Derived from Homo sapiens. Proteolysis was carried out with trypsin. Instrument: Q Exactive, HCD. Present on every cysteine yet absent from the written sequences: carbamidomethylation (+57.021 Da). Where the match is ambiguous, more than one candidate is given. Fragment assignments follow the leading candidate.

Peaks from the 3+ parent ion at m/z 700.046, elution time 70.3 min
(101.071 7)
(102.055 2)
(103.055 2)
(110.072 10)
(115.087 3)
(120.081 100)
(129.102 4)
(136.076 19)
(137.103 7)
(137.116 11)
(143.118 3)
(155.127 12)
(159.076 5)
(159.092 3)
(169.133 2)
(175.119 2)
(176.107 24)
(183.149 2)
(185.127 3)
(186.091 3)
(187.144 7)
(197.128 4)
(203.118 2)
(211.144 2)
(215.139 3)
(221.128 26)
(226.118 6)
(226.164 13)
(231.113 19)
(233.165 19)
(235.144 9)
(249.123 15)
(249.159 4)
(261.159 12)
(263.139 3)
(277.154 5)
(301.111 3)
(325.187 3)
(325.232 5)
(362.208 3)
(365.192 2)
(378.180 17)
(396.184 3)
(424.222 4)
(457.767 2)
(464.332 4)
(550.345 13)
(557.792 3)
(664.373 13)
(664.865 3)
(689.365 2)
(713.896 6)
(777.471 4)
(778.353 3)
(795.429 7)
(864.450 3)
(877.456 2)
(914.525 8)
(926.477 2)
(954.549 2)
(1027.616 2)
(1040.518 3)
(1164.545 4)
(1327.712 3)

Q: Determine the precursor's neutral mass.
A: Using (m/z − 1.00728) × 3, the mass is 2097.116 Da.

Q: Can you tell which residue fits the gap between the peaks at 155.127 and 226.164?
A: The spacing of 71.037 matches alanine (A), whose residue mass is 71.037.

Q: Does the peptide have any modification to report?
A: Yes, the peptide is modified: a heavy SILAC label on K18.

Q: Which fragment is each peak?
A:
155.13  y1 +K(+8)
226.16  y2 +A
325.23  y3 +V
550.35  y5 +PQ
777.47  y7 +LN
914.53  y8 +H
457.77  y8(2+)
1027.62  y9 +L
1327.71  y12 +GDQ
713.90  y13(2+) +V
795.43  y14(2+) +Y
249.12  b2 +FT
137.12  y1-H2O
231.11  b2-H2O
378.18  b3-H2O
221.13  a2
226.12  int PQ
233.17  int FL-CO
235.14  int YV-CO
249.16  int LY-CO
261.16  int FL
263.14  int YV
277.15  int LY
301.11  int GDQ
325.19  int LNP
362.21  int TFL
365.19  int HLN
424.22  int FLY
101.07  Q immonium
110.07  H immonium
120.08  F immonium
136.08  Y immonium

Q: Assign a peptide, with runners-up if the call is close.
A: FTFLYVGDQLHLNPQVAK(+8)
Posterior probability: 99%

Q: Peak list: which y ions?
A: y1, y2, y3, y5, y7, y8, y9, y12, y13 and y14.

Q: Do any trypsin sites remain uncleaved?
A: None present.

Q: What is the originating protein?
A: Histone-lysine N-methyltransferase NSD2 (NSD2, O96028), residues 344 to 361.